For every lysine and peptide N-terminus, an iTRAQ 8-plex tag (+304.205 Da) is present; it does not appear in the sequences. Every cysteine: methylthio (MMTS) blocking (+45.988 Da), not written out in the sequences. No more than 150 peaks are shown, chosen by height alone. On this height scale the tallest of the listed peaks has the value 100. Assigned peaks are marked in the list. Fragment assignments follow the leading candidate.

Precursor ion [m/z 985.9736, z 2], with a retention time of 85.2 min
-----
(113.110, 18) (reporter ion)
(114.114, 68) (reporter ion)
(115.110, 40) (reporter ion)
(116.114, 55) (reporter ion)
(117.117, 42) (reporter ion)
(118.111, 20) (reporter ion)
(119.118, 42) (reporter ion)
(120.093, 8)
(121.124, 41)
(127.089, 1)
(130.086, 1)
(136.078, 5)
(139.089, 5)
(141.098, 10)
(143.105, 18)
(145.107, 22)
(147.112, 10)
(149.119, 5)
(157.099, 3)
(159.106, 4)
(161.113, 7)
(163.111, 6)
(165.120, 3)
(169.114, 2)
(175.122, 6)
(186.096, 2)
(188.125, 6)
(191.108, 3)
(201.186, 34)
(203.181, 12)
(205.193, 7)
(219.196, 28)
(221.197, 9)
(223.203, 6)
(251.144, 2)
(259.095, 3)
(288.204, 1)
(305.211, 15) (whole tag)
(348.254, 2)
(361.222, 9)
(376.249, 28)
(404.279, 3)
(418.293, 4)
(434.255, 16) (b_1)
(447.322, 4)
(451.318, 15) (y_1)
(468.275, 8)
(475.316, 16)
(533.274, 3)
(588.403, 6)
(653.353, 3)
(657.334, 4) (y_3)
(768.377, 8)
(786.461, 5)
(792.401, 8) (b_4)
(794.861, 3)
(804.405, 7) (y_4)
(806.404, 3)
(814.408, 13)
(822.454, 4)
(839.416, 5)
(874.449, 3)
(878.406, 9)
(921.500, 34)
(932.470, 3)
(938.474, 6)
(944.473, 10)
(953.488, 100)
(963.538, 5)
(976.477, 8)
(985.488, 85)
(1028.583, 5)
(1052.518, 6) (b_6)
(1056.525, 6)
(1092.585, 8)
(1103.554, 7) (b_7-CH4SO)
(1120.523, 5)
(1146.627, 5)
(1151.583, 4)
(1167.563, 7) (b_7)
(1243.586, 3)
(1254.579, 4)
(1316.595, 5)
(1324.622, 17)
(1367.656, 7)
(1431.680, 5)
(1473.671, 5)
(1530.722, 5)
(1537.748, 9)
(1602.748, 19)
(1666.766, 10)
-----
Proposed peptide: ETQEM(ox)LDFCGK [probable]
Chemical formula: C69[13C]14H135N19[15N]2O27S3 | Theoretical neutral mass: 1969.9409 Da | Explained intensity: 32% | Order not shown by the fragments: T2-E4, M5-L6, C9-G10

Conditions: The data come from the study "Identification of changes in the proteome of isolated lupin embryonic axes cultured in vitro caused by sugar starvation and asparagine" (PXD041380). The study's record names Lupinus albus and Lupinus mutabilis. The sample: material: embryonic axes; time: 96 h in vitro culture; medium: Heller medium. Enzymatic digestion was performed using trypsin. Instrument | Q Exactive.